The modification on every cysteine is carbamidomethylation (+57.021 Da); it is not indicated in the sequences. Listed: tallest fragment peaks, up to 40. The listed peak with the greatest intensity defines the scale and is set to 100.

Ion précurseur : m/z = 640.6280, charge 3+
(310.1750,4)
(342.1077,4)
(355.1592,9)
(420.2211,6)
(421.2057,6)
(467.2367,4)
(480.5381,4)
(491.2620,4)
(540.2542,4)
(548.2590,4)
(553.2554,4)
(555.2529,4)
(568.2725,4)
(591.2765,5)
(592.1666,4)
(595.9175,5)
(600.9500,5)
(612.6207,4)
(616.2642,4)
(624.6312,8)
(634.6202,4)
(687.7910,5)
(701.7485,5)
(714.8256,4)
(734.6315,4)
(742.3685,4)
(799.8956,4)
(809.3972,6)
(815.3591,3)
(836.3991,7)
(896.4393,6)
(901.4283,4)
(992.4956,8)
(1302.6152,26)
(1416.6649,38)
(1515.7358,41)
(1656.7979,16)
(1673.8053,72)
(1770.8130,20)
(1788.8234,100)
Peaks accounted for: 310.18 [y2] | 420.22 [y3-H2O] | 421.21 [y3-NH3] | 467.24 [FYR internal] | 553.26 [y4] | 591.28 [b10++] | 634.62 [precursor-H2O+++] | 799.90 [y12-H2O++] | 836.40 [y6] | 992.50 [y7] | 1302.62 [y9] | 1416.66 [y10] | 1515.74 [y11] | 1656.80 [y13-NH3] | 1673.81 [y13] | 1770.81 [y14-H2O] | 1788.82 [y14]
Shortlist:
- MDGTVNFYRPWDQYK [0.99]
Mods: none
Formula: C88H122N22O25S
Calculated monoisotopic mass: 1918.8672 Da
Precursor mass error: -2.6 ppm
Matched intensity: 78%
Order not fixed by the main ion series: G3-T4, F7-Y8, D12-Q13, Y14-K15

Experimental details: The proteins were cleaved with trypsin. Instrument of acquisition: timsTOF Pro.